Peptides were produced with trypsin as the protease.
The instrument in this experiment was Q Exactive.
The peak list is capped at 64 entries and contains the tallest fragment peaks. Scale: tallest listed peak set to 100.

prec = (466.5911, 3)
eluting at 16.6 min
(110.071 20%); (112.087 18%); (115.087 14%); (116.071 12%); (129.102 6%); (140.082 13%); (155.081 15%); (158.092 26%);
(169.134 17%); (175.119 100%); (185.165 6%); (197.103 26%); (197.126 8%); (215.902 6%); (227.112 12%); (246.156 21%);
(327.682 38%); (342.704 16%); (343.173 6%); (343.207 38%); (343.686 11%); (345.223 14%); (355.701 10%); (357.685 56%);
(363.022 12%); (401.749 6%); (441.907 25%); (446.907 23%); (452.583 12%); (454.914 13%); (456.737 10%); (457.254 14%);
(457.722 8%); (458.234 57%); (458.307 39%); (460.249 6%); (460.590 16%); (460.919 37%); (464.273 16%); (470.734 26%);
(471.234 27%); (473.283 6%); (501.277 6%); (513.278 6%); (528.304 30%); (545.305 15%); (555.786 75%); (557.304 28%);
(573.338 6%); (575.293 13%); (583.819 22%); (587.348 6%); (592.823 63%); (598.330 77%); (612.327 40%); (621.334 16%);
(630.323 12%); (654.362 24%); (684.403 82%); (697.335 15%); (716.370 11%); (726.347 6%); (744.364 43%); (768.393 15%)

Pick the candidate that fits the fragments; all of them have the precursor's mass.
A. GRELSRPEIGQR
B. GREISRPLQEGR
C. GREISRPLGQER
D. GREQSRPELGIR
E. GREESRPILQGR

Choice D, GREQSRPELGIR. Matches (b and y ions) = 6 for A, 6 for B, 5 for C, 15 for D and 7 for E.

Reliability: 99%
Peak annotations:
| m/z | ion |
|---|---|
| 175.12 | y1 |
| 684.40 | y6 |
| 555.79 | b10 2+ |
| 592.82 | y10 2+ |
| 357.69 | b6 2+ |
| 612.33 | b11 2+ |
| 458.31 | y4 |
| 460.92 | p-NH3 3+ |
| 528.30 | y9 2+ |
| 471.23 | b4 |
| 470.73 | b8 2+ |
| 197.10 | b2-NH3 |
| 158.09 | y1-NH3 |
| 583.82 | y10-H2O 2+ |
| 112.09 | immonium R-NH3 |
| 342.70 | y6 2+ |
| 460.59 | p-H2O 3+ |
| 464.27 | y8 2+ |
| 697.34 | b6-NH3 |
| 345.22 | y3 |
| 227.11 | b4-H2O 2+ |
| 587.35 | y5 |
| 343.17 | b3 |
Probable co-eluting peptide: SRGTVEGGPVDAPR (3+), giving y3 343.21, y4 458.23, b5 501.28, y5 557.30, b6 630.32, b8 744.36